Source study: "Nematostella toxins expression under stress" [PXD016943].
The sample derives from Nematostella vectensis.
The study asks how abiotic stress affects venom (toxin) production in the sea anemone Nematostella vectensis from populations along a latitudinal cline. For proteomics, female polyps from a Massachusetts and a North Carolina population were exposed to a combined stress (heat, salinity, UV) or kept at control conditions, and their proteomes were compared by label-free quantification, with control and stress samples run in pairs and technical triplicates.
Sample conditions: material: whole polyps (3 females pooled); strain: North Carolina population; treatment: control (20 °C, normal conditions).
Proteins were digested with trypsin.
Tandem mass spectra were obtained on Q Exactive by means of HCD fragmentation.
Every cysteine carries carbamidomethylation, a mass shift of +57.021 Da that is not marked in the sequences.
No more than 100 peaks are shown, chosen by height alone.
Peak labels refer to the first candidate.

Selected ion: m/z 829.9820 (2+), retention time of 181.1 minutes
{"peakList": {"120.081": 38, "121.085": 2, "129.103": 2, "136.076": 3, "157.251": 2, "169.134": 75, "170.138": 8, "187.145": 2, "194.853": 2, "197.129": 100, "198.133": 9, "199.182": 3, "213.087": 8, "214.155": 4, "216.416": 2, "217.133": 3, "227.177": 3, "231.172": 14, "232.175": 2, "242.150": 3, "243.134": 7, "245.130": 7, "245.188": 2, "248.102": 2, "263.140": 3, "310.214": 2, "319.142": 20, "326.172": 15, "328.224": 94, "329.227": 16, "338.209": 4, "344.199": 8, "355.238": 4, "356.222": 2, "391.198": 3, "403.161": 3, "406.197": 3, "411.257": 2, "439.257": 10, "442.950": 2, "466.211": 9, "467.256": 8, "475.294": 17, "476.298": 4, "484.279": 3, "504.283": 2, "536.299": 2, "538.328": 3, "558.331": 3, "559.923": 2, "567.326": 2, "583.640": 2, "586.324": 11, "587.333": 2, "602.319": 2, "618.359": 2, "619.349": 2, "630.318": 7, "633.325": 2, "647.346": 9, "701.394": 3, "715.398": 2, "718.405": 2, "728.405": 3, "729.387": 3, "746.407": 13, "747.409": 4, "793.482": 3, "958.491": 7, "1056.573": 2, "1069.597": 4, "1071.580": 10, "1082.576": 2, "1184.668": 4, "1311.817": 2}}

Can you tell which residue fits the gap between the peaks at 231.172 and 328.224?
The distance between the peaks is 97.052, which fits the residue mass of proline (P), 97.053.

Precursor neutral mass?
Evaluating 2 × (m/z − 1.00728) gives 1657.949 Da.

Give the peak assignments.
231.172,y2
328.224,y3
475.294,y4
242.150,b2
355.238,b3
484.279,b4
647.346,b5
746.407,b6
958.491,b8
1071.580,b9
1184.668,b10
310.214,y3-H2O
338.209,b3-NH3
467.256,b4-NH3
630.318,b5-NH3
728.405,b6-H2O
729.387,b6-NH3
214.155,a2
619.349,a5
169.134,VP-CO internal
197.129,VP internal
199.182,LL-CO internal
213.087,PD internal
217.133,FP-CO internal
227.177,LL internal
243.134,LE internal
245.130,FP internal
263.140,YV internal
326.172,PDL internal
344.199,FPV internal
356.222,LLE internal
406.197,LEY internal
439.257,PDLL internal
586.324,PDLLF internal
120.081,immonium F
136.076,immonium Y
121.085,immonium F M+1
170.138,VP-CO internal M+1
198.133,VP internal M+1
232.175,y2 M+1
329.227,y3 M+1
476.298,y4 M+1
747.409,b6 M+1

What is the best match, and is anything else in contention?
QLLEYVPDLLFPVL
Probability: 0.99

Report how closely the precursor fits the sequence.
The theoretical value, m/z 829.9738, yields a relative error of +9.9 ppm.

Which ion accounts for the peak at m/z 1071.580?
The peak at m/z 1071.580 comes from b9, that is, the first 9 residues (QLLEYVPDL), charge 1+.